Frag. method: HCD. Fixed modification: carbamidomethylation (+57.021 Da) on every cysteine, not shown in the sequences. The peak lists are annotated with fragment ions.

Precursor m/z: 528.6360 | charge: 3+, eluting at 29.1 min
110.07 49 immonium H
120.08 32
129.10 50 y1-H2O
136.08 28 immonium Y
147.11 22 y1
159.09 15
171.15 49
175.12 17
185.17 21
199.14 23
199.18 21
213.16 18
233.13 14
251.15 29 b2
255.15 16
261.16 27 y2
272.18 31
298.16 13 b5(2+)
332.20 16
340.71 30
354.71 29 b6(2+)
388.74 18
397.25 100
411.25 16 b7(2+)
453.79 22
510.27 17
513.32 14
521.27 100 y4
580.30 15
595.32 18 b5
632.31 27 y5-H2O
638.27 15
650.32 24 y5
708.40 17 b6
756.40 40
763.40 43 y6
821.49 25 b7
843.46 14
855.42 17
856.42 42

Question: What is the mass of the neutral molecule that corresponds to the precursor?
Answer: (m/z − 1.00728) × 3 = 1582.886 Da.

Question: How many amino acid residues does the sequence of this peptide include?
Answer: Peptide length = 13 residues.

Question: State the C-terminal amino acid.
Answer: Lysine, K.

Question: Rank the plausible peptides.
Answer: HLKTDLLLEPYNK 99%

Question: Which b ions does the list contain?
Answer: b2, b5, b6 and b7.

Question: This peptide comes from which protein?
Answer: Myosin-9 (MYH9, P35579), residues 287 to 299.